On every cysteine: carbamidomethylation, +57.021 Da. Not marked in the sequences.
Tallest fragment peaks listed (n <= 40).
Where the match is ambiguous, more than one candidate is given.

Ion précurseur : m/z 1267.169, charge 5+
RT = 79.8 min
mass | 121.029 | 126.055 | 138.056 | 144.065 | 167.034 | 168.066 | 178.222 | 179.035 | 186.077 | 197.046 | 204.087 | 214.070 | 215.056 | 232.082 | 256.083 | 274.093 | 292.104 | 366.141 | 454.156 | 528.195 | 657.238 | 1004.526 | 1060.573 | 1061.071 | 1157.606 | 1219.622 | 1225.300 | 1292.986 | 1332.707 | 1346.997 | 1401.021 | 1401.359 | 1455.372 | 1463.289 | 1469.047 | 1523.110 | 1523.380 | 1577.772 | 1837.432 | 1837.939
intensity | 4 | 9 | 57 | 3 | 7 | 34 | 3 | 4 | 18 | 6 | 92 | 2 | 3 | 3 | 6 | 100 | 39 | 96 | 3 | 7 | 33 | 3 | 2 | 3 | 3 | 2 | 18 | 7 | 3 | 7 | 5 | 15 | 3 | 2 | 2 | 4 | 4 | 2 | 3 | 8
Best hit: no peptide assigned
Measured neutral mass: 6330.809 Da

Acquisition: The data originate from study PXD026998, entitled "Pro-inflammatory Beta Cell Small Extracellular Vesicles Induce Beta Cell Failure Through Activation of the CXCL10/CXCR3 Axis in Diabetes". The analysed material came from Mus musculus. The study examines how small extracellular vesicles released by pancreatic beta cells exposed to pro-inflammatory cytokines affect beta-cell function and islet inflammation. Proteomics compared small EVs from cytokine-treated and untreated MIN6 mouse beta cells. Experimental condition: strain: MIN6; material: small extracellular vesicles from beta cells; treatment: pro-inflammatory cytokines. Protease: trypsin. Precursors were fragmented using HCD; instrument: Orbitrap Fusion Lumos.